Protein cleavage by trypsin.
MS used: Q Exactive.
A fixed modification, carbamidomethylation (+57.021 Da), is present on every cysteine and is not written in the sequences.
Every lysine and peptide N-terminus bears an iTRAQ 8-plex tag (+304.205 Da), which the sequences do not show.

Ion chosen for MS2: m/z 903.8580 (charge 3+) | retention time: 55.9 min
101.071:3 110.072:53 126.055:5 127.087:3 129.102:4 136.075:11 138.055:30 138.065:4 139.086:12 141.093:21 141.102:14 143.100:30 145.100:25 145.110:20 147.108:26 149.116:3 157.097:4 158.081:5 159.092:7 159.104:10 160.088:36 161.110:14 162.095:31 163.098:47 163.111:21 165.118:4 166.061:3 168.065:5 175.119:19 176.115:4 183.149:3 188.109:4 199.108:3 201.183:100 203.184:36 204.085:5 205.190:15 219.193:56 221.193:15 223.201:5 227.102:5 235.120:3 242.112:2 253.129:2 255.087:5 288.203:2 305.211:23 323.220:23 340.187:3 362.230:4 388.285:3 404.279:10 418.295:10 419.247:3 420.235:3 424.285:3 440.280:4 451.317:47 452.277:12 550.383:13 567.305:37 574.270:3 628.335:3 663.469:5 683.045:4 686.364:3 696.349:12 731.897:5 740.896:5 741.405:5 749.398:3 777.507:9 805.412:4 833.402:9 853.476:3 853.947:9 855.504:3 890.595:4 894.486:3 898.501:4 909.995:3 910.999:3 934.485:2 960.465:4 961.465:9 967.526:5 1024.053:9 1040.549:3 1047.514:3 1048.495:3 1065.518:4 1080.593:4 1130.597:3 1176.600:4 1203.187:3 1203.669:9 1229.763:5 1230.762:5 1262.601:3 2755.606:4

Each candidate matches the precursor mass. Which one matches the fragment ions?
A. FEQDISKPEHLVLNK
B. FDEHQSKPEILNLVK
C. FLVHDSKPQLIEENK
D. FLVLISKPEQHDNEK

B; FDEHQSKPEILNLVK.

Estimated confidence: 99%
Peak labels:
451.317	y1
550.383	y2
663.469	y3
777.507	y4
890.595	y5
1229.763	y8
452.277	b1
567.305	b2
696.349	b3
833.402	b4
961.465	b5
1048.495	b6
740.896	b7²⁺
853.947	b9²⁺
1024.053	b12²⁺
1080.593	b13²⁺
731.897	b7-H2O²⁺
424.285	a1
805.412	a4
340.187	internal PEI
101.071	immonium Q
110.072	immonium H
305.211	whole tag
1230.762	y8 iso1